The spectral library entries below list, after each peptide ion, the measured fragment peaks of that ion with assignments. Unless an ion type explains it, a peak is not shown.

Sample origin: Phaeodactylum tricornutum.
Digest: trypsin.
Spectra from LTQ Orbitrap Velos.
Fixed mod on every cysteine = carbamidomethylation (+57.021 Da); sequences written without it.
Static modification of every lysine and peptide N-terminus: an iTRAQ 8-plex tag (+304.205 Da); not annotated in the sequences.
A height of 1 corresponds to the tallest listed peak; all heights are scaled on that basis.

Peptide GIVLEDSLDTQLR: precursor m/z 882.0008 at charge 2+
101.070;0.04 [imm. Q]  102.055;0.03 [imm. E]  112.087;0.06 [imm. R-NH3]  158.092;0.11 [y1-NH3+]  173.128;0.04 [int. SL-CO]  175.119;0.52 [y1+]
185.165;0.03 [int. IV-CO]  199.073;0.03 [int. DT-H2O]  201.124;0.04 [int. SL]  213.161;0.04 [int. IV]  217.082;0.03 [int. DT]  230.112;0.08 [int. TQ]
243.134;0.04 [int. LE]  271.176;0.12 [y2-NH3+]  288.202;0.07 [y2+]  305.210;0.10 [tag ion]  358.161;0.06 [int. LED]  362.231;0.85 [b1+]
399.232;0.05 [y3-NH3+]  416.261;0.07 [y3+]  431.178;0.03 [int. DSLD]  447.320;0.35 [a2+]  475.315;0.50 [b2+]  500.283;0.05 [y4-NH3+]
517.309;1.00 [y4+]  546.387;0.05 [a3+]  574.383;0.32 [b3+]  615.312;0.03 [y5-NH3+]  632.336;0.06 [y5+]  687.466;0.12 [b4+]
745.419;0.04 [y6+]  814.435;0.04 [y7-H2O+]  816.515;0.06 [b5+]  832.451;0.63 [y7+]  931.539;0.09 [b6+]  947.477;0.16 [y8+]
1000.553;0.03 [b7-H2O+]  1018.561;0.05 [b7+]  1058.513;0.03 [y9-H2O+]  1076.521;0.15 [y9+]  1189.605;0.24 [y10+]  1246.689;0.06 [b9+]
1288.677;0.25 [y11+]  1401.766;0.07 [y12+]  1458.778;0.60 [b11-NH3+]
Chance of being right: 0.99

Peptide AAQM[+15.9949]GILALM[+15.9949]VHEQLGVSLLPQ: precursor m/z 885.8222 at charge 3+
147.076;0.16 [y1+]  227.102;0.03 [y2-NH3+]  244.129;1.00 [y2+]  357.210;0.05 [y3+]  376.246;0.05 [b1+]  722.381;0.02 [b4+]
779.405;0.04 [b5+]  786.935;0.02 [b12++]  851.444;0.04 [b13++]  892.479;0.04 [b6+]  915.486;0.07 [b14++]  1000.531;0.12 [b16++]
1050.066;0.07 [b17++]  1084.580;0.14 [b18-H2O++]  1093.586;0.06 [b18++]  1141.111;0.04 [b19-H2O++]  1206.659;0.04 [b20++]  1207.164;0.09 [b20++ isotope]
Chance of being right: 0.99

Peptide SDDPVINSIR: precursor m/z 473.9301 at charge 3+
169.134;0.10 [int. PV-CO]  173.129;0.03 [int. SI-CO]  175.119;0.18 [y1+]  197.129;0.04 [int. PV]  201.124;0.02 [int. SI]  228.133;0.04 [int. IN]
271.177;0.05 [y2-NH3+]  288.202;0.03 [y2+]  297.155;0.02 [int. INS-H2O]  315.168;0.03 [int. INS]  357.222;0.03 [y3-H2O+]  358.207;0.03 [y3-NH3+]
375.235;0.07 [y3+]  392.241;0.04 [b1+]  399.744;0.04 [y7++]  471.270;0.03 [y4-H2O+]  472.249;0.05 [y4-NH3+]  489.278;0.43 [y4+]
507.268;0.19 [b2+]  584.351;0.03 [y5-H2O+]  585.332;0.05 [y5-NH3+]  602.362;0.88 [y5+]  622.296;1.00 [b3+]  701.429;0.18 [y6+]
719.350;0.17 [b4+]  790.427;0.07 [a5+]  798.482;0.13 [y7+]  818.418;0.18 [b5+]
Chance of being right: 0.99

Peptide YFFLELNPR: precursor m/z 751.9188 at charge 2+
102.055;0.13 [imm. E]  112.087;0.19 [imm. R-NH3]  136.076;0.32 [imm. Y]  158.092;0.24 [y1-NH3+]  175.119;1.00 [y1+]  255.145;0.96 [y2-NH3+]
272.172;0.55 [y2+]  369.189;0.35 [y3-NH3+]  386.216;0.12 [y3+]  440.279;0.24 [a1+]  468.272;0.52 [b1+]  499.298;0.63 [y4+]
615.341;0.22 [b2+]  628.341;0.19 [y5+]  734.412;0.17 [a3+]  741.427;0.32 [y6+]  762.406;0.29 [b3+]  875.495;0.14 [b4+]
888.496;0.36 [y7+]  1004.539;0.16 [b5+]  1035.561;0.78 [y8+]
Chance of being right: 0.99